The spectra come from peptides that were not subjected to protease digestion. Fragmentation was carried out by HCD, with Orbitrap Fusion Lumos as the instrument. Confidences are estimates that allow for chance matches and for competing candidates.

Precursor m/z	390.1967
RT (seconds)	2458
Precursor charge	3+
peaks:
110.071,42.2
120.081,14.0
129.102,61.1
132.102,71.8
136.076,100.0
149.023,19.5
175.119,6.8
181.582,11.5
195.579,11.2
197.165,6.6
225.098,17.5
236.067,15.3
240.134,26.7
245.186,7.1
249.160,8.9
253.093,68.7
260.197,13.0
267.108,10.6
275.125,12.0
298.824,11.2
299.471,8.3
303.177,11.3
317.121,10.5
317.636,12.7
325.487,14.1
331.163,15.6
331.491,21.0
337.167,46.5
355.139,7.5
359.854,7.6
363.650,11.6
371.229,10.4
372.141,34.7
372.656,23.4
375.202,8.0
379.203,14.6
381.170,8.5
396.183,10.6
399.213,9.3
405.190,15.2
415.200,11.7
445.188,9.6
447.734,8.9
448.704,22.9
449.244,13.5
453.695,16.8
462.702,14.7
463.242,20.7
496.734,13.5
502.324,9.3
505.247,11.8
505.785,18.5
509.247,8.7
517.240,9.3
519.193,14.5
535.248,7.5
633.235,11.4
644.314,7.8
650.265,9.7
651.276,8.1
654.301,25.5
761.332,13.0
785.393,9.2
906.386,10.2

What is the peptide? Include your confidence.
DHHENKYLL
Estimated probability: 99%

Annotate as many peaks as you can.
| m/z | ion |
|---|---|
| 110.071 | imm H |
| 132.102 | y1+ |
| 136.076 | imm Y |
| 195.579 | b3++ |
| 225.098 | a2+ |
| 245.186 | y2+ |
| 253.093 | b2+ |
| 267.108 | internal HE |
| 275.125 | internal HH |
| 317.121 | b5++ |
| 372.141 | b3-H2O+ |
| 372.656 | b6-NH3++ |
| 381.170 | b6++ |
| 453.695 | b7-H2O++ |
| 462.702 | b7++ |
| 509.247 | internal HENK |
| 519.193 | b4+ |
| 535.248 | internal ENKY |
| 633.235 | b5+ |
| 761.332 | b6+ |
| 906.386 | b7-H2O+ |